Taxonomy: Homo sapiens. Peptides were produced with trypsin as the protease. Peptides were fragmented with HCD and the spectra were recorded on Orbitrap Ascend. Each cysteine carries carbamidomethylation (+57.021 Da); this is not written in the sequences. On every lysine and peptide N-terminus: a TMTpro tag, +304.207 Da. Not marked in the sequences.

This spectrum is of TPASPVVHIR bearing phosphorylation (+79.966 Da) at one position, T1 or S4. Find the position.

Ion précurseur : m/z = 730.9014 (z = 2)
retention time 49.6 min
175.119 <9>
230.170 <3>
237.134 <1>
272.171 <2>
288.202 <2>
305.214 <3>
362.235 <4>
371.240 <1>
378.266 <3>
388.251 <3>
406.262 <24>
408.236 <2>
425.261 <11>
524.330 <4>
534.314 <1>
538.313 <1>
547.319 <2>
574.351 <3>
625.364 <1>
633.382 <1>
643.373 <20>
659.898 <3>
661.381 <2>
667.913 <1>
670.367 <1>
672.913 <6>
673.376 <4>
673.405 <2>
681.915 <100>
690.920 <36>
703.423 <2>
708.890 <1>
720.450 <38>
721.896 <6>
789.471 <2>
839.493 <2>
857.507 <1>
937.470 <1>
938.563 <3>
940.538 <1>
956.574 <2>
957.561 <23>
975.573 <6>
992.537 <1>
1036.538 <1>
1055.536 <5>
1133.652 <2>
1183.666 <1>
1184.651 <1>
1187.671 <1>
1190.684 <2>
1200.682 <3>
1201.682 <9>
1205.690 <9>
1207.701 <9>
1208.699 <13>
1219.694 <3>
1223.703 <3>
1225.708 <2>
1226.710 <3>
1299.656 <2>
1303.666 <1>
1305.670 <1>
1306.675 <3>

Compatible with b1 at 406.262, b3 at 574.351 and y9 at 1055.536: S4. Not compatible: T1. TPAS[Phospho]PVVHIR, with S4 as the site.

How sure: 0.99
Identified fragments: y1 175.119; int. VH 237.134; y2 288.202; cleaved tag 305.214; a1 378.266; b1 406.262; y3-NH3 408.236; y3 425.261; y4 524.330; b8-H3PO4^2 538.313; b3 574.351; b4-H3PO4 643.373; precursor-H3PO4^2 681.915; y6-NH3 703.423; y6 720.450; precursor-H2O^2 721.896; y7-H3PO4 789.471; b6-H3PO4 839.493; b6 937.470; b7-H3PO4 938.563; y9-H3PO4 957.561; b7 1036.538; y9 1055.536